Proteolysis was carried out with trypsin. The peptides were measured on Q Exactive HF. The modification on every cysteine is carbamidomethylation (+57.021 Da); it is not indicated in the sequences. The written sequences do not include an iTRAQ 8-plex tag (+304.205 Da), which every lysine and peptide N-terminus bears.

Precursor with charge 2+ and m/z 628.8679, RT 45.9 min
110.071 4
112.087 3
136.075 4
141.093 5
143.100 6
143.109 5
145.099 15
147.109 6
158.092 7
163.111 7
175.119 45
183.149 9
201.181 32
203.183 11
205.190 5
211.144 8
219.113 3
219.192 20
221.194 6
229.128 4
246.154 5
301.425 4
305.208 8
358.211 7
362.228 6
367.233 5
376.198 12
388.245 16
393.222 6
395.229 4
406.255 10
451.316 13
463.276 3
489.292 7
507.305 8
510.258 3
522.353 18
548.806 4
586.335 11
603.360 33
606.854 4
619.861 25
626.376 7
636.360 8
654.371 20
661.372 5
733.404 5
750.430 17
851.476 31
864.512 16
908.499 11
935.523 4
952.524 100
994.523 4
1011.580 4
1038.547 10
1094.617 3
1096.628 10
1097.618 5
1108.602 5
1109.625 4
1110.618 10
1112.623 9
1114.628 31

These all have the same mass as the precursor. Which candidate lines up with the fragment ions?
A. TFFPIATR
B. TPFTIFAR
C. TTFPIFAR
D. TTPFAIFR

C fits best.

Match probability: 0.99
Annotation: 112.087 is immonium R-NH3, 158.092 is y1-NH3, 175.119 is y1, 229.128 is y2-NH3, 246.154 is y2, 358.211 is int FPI, 376.198 is y3-NH3, 393.222 is y3, 406.255 is b1, 489.292 is b2-H2O, 507.305 is b2, 586.335 is y5-NH3, 603.360 is y5, 619.861 is p-H2O²⁺, 626.376 is a3, 636.360 is b3-H2O, 654.371 is b3, 733.404 is y6-NH3, 750.430 is y6, 851.476 is y7, 864.512 is b5, 1011.580 is b6